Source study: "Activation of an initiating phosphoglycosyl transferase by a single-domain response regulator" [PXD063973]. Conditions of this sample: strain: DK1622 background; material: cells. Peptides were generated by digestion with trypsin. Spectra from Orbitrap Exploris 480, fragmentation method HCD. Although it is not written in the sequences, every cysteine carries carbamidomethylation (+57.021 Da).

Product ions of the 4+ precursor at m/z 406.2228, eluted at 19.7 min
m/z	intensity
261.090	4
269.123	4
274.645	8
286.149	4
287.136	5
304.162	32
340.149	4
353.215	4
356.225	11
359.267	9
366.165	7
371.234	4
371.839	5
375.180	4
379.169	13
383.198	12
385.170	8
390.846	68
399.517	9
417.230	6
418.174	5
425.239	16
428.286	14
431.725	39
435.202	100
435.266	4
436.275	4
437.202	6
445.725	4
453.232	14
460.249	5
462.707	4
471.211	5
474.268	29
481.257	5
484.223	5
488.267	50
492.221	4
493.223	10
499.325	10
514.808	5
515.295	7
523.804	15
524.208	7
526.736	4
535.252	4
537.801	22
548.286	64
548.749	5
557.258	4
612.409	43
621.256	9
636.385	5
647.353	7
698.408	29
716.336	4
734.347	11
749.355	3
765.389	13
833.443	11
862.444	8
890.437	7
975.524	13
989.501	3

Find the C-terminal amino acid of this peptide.
Arginine (R)

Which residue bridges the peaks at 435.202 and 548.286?
Peak-to-peak difference 113.084; matches leucine or isoleucine (L/I), residue mass 113.084.

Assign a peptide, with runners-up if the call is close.
LKEGAHEPLVLMER [confident, 99%]

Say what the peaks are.
304.162: y2
435.202: y3
548.286: y4
274.645: y4(2+)
647.353: y5
765.389: b7
383.198: b7(2+)
862.444: b8
431.725: b8(2+)
975.524: b9
488.267: b9(2+)
537.801: b10(2+)
286.149: y2-H2O
287.136: y2-NH3
418.174: y3-NH3
353.215: b3-H2O
261.090: internal ME

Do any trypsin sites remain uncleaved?
1, on the C-terminal side of K2.